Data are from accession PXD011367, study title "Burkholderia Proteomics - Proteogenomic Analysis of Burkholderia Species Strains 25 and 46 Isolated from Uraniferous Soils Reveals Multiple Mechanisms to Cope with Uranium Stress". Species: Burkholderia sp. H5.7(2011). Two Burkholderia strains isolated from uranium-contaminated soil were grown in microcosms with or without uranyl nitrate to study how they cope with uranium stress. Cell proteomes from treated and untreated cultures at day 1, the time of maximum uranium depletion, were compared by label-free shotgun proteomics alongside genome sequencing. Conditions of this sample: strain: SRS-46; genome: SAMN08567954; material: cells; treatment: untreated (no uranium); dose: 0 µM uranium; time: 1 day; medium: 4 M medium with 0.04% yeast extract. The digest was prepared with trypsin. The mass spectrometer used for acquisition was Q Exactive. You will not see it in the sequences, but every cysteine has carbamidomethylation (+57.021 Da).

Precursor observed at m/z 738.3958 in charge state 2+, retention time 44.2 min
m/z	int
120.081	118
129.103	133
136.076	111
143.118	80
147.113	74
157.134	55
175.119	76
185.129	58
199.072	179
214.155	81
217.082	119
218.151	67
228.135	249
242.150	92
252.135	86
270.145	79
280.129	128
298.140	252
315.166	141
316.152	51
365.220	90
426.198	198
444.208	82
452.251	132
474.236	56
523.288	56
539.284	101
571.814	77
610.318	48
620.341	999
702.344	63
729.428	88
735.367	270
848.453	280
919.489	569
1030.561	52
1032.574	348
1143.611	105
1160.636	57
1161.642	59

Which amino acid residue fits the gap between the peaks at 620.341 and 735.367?
The gap comes to 115.026. The residue that fits is aspartate (D), residue mass 115.027.

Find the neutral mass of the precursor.
Taking the proton mass 1.00728 off the m/z and then multiplying by 2 gives 1474.777 Da.

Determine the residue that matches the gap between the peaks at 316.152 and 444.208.
The residue mass of glutamine (Q) is 128.059, which matches the gap of 128.056.

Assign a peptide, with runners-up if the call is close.
#1 ESVQLALDPASFAK, probability 0.99

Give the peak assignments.
- imm F, 120.081
- y1-H2O, 129.103
- y1, 147.113
- int. LA-CO, 157.134
- int. LA, 185.129
- b2-H2O, 199.072
- int. QL-CO, 214.155
- b2, 217.082
- y2, 218.151
- int. VQ, 228.135
- int. QL, 242.150
- b3-H2O, 298.140
- int. SVQ, 315.166
- b3, 316.152
- y3, 365.220
- b4-H2O, 426.198
- b4, 444.208
- y4, 452.251
- int. PASFA, 474.236
- y5, 523.288
- b5-H2O, 539.284
- y11-H2O(2+), 571.814
- b6-H2O, 610.318
- y6, 620.341
- y7, 735.367
- y8, 848.453
- y9, 919.489
- y10, 1032.574
- y11-NH3, 1143.611
- y11, 1160.636
- y11 isotope, 1161.642

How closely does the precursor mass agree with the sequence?
Theory gives m/z 738.3907; the error is then +7.0 ppm.

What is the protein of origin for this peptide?
Histidine ammonia-lyase (hutH, A0AAQ0F8G7, Burkholderia cepacia), residues 20 to 33.